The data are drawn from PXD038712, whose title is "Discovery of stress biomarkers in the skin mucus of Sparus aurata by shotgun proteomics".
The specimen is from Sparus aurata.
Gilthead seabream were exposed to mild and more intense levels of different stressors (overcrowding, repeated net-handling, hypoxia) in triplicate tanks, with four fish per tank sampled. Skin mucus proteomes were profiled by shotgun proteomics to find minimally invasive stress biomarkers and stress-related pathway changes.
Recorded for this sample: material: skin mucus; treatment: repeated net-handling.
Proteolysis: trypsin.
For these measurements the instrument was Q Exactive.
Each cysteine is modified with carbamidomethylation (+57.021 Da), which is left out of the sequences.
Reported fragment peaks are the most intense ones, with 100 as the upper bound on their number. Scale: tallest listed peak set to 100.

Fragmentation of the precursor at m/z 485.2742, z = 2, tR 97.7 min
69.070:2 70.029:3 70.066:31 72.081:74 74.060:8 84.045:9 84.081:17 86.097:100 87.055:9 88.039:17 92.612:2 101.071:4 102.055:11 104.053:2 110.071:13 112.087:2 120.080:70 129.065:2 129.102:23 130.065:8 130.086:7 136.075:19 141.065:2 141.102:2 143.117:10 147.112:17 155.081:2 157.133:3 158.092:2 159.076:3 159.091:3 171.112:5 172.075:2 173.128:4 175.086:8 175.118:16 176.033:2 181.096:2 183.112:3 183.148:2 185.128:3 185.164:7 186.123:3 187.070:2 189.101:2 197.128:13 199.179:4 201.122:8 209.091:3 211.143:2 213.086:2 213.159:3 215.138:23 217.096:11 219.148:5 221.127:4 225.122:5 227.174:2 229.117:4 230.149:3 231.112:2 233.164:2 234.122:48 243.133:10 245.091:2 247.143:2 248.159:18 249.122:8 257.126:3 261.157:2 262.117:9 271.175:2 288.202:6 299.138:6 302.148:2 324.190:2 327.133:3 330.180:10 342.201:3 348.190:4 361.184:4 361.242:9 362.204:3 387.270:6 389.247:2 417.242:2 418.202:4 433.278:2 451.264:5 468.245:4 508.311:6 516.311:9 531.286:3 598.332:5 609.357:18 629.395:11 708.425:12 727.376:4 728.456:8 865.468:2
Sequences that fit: {"NFVTFITK": 0.99}
Modified residues: none
Chemical formula: C47H72N10O12
Calculated monoisotopic mass: 968.5331 Da
Intensity explained: 61%
Cleavages seen: 6 of 7
Protein match: Enoyl-CoA delta isomerase 1, mitochondrial (ECI1, A0A671XLA6)
Residues: 277-284
Measured neutral mass: 968.534 Da
Explained peaks: 147.11 -> y1; 248.16 -> y2; 361.24 -> y3; 508.31 -> y4; 609.36 -> y5; 708.43 -> y6; 262.12 -> b2; 361.18 -> b3; 129.10 -> y1-H2O; 130.09 -> y1-NH3; 230.15 -> y2-H2O; 245.09 -> b2-NH3; 87.06 -> a1; 234.12 -> a2; 173.13 -> internal VT-CO; 183.11 -> internal VT-H2O; 197.13 -> internal IT-H2O; 201.12 -> internal VT; 215.14 -> internal IT; 219.15 -> internal FV-CO; 221.13 -> internal TF-CO; 231.11 -> internal TF-H2O; 233.16 -> internal FI-CO; 247.14 -> internal FV; 249.12 -> internal TF; 261.16 -> internal FI; 330.18 -> internal FVT-H2O; 348.19 -> internal FVT; 362.20 -> internal TFI; 72.08 -> imm. V; 74.06 -> imm. T; 84.08 -> imm. K-NH3; 86.10 -> imm. L/I; 120.08 -> imm. F